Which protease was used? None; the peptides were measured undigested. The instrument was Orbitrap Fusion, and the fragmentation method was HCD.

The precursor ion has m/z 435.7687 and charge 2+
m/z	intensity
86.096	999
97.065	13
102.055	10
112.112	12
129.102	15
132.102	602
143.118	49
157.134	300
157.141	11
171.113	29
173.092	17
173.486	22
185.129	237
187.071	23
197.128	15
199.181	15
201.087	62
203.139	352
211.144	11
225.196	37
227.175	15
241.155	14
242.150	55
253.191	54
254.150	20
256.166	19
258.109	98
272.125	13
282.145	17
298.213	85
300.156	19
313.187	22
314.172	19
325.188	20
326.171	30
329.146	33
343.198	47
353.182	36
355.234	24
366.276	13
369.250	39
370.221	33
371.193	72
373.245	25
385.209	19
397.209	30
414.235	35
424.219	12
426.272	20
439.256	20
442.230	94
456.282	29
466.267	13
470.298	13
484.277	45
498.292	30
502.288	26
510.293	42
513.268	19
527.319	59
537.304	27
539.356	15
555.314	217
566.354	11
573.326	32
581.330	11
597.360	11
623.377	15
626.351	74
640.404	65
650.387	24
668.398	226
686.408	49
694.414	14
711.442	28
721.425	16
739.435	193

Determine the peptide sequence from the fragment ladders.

A neutral mass of 869.523 Da follows from the precursor at m/z 435.7687 with charge 2+.

From a start of water plus a proton (19.018), the y ions read from the C-terminal end:
y1 132.102: +113.084 = L/I
y2 203.139: +71.037 = A
y4 373.245: +170.106 = maybe A + V, or G + L/I; order not shown
y5 502.288: +129.043 = E
y6 573.326: +71.038 = A
y7 686.408: +113.082 = L/I
Gap from the last y ion to MH+: 184.12 = maybe A + L/I; order not shown

b ions read from the N-terminal end; the starting point is a proton (1.007):
b2 185.129: +184.122 = maybe A + L/I; order not shown
b3 298.213: +113.084 = L/I
b4 369.250: +71.037 = A
b5 498.292: +129.042 = E
b6 555.314: +57.022 = G
b7 668.398: +113.084 = L/I
b8 739.435: +71.037 = A
From: last b ion; to: whole peptide (MH+ - H2O); difference: 113.08 = L/I

From these steps alone: (184.122 Da)LAEGLAL. L = Leu or Ile.

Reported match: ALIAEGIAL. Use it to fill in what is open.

184.122 = AL (calculated 184.121)
The whole peptide comes to 869.522 Da, against 869.523 measured.

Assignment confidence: 99%
Ions assigned:
m/z 86.096: imm(L/I)
m/z 132.102: y1
m/z 203.139: y2
m/z 157.134: a2
m/z 185.129: b2
m/z 668.398: b7
m/z 555.314: b6
m/z 739.435: b8
m/z 258.109: int AEG
m/z 298.213: b3
m/z 371.193: int IAEG
m/z 640.404: a7
m/z 201.087: int AE
m/z 527.319: a6
m/z 242.150: int GIA
m/z 686.408: y7
m/z 143.118: int GI-CO
m/z 484.277: y5-H2O
m/z 369.250: b4
m/z 573.326: y6
m/z 498.292: b5
m/z 171.113: int GI
m/z 711.442: a8
m/z 537.304: b6-H2O
m/z 502.288: y5
m/z 373.245: y4
m/z 650.387: b7-H2O
m/z 355.234: y4-H2O
m/z 187.071: int EG
m/z 300.156: int EGI
m/z 314.172: int IAE
m/z 282.145: int EGI-H2O
m/z 173.092: int AE-CO
m/z 721.425: b8-H2O
m/z 199.181: int LI-CO
m/z 227.175: int LI
m/z 470.298: a5
m/z 102.055: imm(E)